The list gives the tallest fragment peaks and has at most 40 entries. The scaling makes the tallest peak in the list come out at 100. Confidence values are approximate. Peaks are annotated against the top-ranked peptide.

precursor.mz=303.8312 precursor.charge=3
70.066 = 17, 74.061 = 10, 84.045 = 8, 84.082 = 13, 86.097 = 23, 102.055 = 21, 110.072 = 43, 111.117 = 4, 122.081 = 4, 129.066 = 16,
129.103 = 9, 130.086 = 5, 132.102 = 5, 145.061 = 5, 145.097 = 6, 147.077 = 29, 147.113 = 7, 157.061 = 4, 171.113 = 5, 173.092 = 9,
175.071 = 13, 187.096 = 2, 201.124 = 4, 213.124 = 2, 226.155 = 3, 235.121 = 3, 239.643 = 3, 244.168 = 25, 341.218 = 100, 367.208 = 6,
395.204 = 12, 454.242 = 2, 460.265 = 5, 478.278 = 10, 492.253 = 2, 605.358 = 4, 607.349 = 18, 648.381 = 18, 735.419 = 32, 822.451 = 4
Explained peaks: 70.066 is P immonium; 74.061 is y1²⁺; 84.082 is K-NH3 immonium; 86.097 is L/I immonium; 110.072 is H immonium; 129.103 is y1-H2O; 130.086 is y1-NH3; 145.061 is SG internal; 147.077 is a2; 147.113 is y1; 157.061 is b2-H2O; 171.113 is y3²⁺; 175.071 is b2; 226.155 is y2-H2O; 235.121 is HP internal; 239.643 is y4²⁺; 244.168 is y2; 341.218 is y3; 395.204 is SGLH internal; 478.278 is y4; 648.381 is y6; 735.419 is y7; 822.451 is y8
Possible peptides:
1. SSSGLHPPK (99%)
Error: +0.2 ppm; Explained intensity: 77%; Bond coverage: 7 of 8; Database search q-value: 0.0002; Taxon: Homo sapiens; Neutral mass: 908.472 Da; Order not fixed by the main ion series: G4-L5

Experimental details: Sample organism: Homo sapiens. Sample conditions: extract: MHC class I immunoprecipitated peptides. Peptides analyzed as is, no protease digest. Which instrument? orbitrap.